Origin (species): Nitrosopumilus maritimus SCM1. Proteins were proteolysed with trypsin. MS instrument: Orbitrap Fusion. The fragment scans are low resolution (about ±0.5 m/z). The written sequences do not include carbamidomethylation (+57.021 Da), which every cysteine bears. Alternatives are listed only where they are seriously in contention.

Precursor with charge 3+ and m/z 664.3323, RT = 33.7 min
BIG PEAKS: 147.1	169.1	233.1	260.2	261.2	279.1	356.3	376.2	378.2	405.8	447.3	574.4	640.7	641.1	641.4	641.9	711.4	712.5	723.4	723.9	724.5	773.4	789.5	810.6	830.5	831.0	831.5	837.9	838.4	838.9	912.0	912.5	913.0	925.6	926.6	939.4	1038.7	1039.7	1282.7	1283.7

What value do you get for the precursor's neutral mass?
1989.975 Da [(m/z − 1.00728) × 3].

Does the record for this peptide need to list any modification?
The answer is no.

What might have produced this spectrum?
  APYDVYDELDVHTNVLK (secure, 99%)

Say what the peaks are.
  147.1 y1
  169.1 b2
  260.2 y2
  405.8 y7(2+)
  447.3 b4
  574.4 y5
  640.7 b11(2+) or y16(3+)
  711.4 y6
  712.5 y6 isotope
  723.4 y12(2+)
  810.6 y7
  830.5 y14(2+)
  912.0 y15(2+)
  925.6 y8
  926.6 y8 isotope
  1038.7 y9
  1039.7 y9 isotope
  1282.7 y11
  1283.7 y11 isotope

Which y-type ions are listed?
y1, y2, y5, y6, y7, y8, y9, y11, y12, y14 and y15.

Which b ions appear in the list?
b2 and b4.

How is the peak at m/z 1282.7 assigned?
The ion observed at m/z 1282.7 is y11. It represents the last 11 residues (DELDVHTNVLK), charge 1+.

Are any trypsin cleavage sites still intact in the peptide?
No.